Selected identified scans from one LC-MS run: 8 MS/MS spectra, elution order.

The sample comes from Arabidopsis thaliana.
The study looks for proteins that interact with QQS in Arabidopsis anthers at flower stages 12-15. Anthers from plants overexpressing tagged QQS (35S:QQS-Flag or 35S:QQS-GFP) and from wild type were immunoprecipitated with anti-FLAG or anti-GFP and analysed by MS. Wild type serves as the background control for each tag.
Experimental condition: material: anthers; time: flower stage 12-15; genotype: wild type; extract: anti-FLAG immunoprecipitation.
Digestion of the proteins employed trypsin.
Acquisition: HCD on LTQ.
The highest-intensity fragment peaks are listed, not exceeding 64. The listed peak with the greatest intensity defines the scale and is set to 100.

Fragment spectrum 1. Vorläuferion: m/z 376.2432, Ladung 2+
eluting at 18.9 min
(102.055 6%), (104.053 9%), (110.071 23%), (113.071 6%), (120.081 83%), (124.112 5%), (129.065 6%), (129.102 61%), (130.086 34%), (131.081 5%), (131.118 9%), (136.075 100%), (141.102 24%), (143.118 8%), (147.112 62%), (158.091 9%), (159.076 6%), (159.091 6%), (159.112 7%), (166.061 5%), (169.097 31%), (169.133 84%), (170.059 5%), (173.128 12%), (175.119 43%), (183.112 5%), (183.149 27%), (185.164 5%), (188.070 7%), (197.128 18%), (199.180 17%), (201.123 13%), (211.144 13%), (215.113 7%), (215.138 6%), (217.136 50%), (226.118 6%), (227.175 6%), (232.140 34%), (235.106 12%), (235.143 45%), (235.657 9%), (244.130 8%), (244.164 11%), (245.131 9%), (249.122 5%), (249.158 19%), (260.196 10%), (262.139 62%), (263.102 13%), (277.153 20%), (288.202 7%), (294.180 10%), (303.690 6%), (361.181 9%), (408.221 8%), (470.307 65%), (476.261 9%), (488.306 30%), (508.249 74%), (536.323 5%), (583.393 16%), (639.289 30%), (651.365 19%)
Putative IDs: {"APLPVVR": 0.90}
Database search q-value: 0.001
Ion assignments:
a2	141.102
y1-NH3	158.091
b2	169.097
y1	175.119
y4 2+	235.657
y4	470.307
y5	583.393

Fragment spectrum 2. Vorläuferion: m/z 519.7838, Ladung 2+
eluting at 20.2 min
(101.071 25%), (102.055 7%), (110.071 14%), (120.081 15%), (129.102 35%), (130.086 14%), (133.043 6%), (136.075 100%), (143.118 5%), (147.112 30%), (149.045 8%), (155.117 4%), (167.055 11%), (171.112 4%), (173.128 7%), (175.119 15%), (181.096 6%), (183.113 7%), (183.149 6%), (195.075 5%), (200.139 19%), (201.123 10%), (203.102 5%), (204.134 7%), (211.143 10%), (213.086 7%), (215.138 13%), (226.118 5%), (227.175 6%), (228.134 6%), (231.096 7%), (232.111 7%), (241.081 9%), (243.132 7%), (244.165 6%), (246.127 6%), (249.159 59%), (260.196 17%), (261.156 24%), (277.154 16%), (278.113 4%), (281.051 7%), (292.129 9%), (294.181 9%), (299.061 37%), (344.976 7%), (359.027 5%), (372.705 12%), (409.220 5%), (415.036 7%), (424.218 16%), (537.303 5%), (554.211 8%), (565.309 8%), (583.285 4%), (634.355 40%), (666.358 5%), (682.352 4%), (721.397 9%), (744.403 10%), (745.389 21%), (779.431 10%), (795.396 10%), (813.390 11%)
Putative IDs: {"LYQPLYNK": 0.99}
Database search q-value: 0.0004
Ion assignments:
imm(Q)	101.071
y1-H2O	129.102
y1-NH3	130.086
imm(Y)	136.075
y1	147.112
a2	249.159
y2	261.156
b2	277.154
y3	424.218
y4	537.303
y5	634.355
y6-NH3	745.389

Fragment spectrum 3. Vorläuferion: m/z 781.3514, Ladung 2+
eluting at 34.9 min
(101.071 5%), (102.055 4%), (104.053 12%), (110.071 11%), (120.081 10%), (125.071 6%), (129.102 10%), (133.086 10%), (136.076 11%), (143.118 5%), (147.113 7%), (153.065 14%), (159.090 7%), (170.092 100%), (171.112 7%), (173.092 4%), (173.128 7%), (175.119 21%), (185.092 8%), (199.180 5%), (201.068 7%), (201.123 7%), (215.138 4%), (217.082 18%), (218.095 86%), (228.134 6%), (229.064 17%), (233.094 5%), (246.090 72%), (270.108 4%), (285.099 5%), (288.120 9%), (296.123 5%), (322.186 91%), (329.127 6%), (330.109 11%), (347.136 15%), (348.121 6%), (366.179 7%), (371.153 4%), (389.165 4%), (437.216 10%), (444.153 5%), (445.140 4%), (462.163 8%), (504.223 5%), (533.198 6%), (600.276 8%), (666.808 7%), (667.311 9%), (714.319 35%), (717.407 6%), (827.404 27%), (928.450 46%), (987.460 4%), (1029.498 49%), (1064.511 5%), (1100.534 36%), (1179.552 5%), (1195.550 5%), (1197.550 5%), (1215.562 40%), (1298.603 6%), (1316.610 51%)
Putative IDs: {"NMTDATTLNYDFR": 0.99}
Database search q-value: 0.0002
Ion assignments:
imm(M)	104.053
imm(F)	120.081
imm(Y)	136.076
internal-AT	173.092
y1	175.119
internal-TL	215.138
internal-TD	217.082
a2	218.095
internal-LN	228.134
b2-NH3	229.064
internal-MT	233.094
b2	246.090
internal-TDA-H2O	270.108
internal-TDA	288.120
y2	322.186
b3-H2O	329.127
b3-NH3	330.109
b3	347.136
internal-MTD	348.121
internal-TDAT	389.165
y3	437.216
b4-H2O	444.153
b4-NH3	445.140
b4	462.163
b5	533.198
y4	600.276
y5	714.319
y6	827.404
y7	928.450
y8	1029.498
y9	1100.534
y10-H2O	1197.550
y10	1215.562
y11-H2O	1298.603
y11	1316.610

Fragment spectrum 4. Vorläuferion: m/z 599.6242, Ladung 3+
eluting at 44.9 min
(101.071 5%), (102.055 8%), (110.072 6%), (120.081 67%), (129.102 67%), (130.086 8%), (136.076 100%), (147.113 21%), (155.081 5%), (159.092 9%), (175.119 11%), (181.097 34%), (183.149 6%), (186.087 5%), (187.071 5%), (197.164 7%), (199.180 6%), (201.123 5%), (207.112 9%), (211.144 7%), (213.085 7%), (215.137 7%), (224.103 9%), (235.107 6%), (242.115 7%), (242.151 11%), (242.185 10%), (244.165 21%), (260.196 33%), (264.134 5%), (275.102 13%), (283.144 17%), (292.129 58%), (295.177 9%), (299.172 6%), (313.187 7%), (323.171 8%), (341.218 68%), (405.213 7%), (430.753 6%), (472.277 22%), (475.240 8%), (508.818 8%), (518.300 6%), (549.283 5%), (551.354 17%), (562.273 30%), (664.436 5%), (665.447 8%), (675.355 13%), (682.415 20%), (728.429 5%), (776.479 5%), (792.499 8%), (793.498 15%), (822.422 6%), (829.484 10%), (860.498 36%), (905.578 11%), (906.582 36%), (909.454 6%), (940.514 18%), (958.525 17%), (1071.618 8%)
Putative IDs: {"GSGSATQGEISFISWNR": 0.90}
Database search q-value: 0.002
Ion assignments:
imm(Q)	101.071
imm(E)	102.055
imm(F)	120.081
imm(W)	159.092
y1	175.119
y3	475.240
y4	562.273
y5	675.355
y6	822.422
y7	909.454
Probable co-eluting peptide: YQIQIPLPPK (2+, m/z 598.86): y1 147.113, y2 244.165, b2 292.129, y3 341.218, b3 405.213, y5 551.354, y6 664.436, y7 792.499, y8 905.578

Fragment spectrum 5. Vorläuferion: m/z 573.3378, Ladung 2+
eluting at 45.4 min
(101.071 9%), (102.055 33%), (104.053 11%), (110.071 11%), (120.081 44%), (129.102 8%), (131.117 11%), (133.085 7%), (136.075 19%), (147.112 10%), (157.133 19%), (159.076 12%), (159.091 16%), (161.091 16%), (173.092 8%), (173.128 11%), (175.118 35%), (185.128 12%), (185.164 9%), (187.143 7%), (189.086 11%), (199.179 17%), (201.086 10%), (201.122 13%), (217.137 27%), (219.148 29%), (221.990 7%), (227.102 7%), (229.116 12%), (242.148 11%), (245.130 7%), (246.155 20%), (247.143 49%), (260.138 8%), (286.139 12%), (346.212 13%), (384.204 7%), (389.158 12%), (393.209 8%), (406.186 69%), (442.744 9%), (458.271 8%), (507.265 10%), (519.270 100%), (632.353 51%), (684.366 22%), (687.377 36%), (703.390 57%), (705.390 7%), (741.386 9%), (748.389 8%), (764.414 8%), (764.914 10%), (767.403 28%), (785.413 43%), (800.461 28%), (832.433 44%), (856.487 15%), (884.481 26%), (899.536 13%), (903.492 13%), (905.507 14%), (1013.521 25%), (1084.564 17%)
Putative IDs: {"VFVIGGGDILR": 0.90}
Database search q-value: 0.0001
Ion assignments:
imm(F)	120.081
y1	175.118
a2	219.148
b2	247.143
b3	346.212
y7	687.377
y8	800.461
y9	899.536
Probable co-eluting peptide: TSLRPETVEALIC(cam)AR (3+, m/z 572.64): b2 189.086, y2 246.155, y3 406.186, b4 458.271, y4 519.270, y5 632.353, b6 684.366, y6 703.390, b7 785.413, y7 832.433, b8 884.481, b9 1013.521, b10 1084.564

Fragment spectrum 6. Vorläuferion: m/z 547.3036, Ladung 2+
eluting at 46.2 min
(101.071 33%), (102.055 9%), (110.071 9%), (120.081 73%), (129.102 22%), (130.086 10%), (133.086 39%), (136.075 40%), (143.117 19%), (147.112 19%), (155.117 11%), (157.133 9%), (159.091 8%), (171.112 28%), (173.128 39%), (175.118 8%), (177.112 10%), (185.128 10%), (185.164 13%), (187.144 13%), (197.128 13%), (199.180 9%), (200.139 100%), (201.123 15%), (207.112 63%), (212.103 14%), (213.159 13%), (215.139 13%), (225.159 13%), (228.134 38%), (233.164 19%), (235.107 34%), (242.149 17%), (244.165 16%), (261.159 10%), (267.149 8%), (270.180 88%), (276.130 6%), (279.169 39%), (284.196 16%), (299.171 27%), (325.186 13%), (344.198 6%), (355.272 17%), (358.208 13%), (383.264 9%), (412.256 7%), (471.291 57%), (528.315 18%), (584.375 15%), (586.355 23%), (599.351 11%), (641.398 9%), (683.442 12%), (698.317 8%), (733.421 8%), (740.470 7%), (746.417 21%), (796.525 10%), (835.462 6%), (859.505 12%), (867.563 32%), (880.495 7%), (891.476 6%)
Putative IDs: {"SFLFQLNPK": 0.99}
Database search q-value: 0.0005
Ion assignments:
imm(Q)	101.071
imm(F)	120.081
y1-H2O	129.102
y1-NH3	130.086
y1	147.112
a2	207.112
b2	235.107
y2	244.165
internal-LNP	325.186
y3	358.208
y4	471.291
y5	599.351
y6	746.417
y7	859.505

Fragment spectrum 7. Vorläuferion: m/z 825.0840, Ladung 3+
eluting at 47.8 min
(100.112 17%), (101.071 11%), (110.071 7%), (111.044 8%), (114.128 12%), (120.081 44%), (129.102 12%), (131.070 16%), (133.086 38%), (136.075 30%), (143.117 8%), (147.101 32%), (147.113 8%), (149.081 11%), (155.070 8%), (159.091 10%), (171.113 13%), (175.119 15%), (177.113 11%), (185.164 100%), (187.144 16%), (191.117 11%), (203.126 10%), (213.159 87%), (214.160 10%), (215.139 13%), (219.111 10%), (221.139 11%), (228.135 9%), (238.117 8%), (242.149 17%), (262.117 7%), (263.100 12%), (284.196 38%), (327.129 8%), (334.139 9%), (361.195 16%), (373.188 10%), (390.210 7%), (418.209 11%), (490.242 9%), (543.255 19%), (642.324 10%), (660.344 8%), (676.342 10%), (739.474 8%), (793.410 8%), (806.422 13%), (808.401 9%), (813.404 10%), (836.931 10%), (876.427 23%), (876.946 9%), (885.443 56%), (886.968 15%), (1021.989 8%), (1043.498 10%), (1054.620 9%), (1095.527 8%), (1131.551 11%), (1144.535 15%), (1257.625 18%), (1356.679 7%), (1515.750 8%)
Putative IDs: {"IVAFDGTPSAGTVLTTEHSVEWR": 0.99}
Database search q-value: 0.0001
Ion assignments:
imm(H)	110.071
imm(F)	120.081
internal-VA-CO	143.117
imm(W)	159.091
internal-VA	171.113
y1	175.119
a2	185.164
internal-LT-CO	187.144
internal-AF-CO	191.117
b2	213.159
internal-LT	215.139
internal-AF	219.111
b3	284.196
internal-AFD	334.139
y2	361.195
y3	490.242
y5	676.342
y14 2+	793.410
y6	813.404
y15 2+	836.931
y16-H2O 2+	876.427
y16-NH3 2+	876.946
y16 2+	885.443
y19 2+	1021.989
y8	1043.498
y20 2+	1095.527
y9	1144.535
y10	1257.625
y11	1356.679

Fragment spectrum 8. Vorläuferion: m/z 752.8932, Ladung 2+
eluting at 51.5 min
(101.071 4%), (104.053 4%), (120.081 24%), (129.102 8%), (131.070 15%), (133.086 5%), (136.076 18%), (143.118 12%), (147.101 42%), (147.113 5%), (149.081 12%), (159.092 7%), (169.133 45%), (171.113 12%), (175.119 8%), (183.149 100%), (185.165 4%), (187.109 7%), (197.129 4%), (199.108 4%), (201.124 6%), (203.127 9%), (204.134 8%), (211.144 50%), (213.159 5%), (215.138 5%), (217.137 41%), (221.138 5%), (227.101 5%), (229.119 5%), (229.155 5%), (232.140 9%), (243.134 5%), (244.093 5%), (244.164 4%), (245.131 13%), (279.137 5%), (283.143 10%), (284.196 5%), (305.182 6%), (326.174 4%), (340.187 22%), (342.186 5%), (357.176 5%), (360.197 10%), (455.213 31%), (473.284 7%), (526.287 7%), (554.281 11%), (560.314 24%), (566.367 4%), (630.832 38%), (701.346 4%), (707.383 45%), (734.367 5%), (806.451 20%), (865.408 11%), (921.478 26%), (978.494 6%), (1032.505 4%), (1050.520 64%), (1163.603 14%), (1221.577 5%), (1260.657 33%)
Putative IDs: {"GLLDQIMDSNLTGK": 0.90}
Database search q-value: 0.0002
Ion assignments:
imm(Q)	101.071
imm(M)	104.053
y1-H2O	129.102
a2	143.118
y1	147.113
b2	171.113
y2-NH3	187.109
y2	204.134
b3	284.196
y3	305.182
y7	734.367
y8	865.408
y9	978.494
y11	1221.577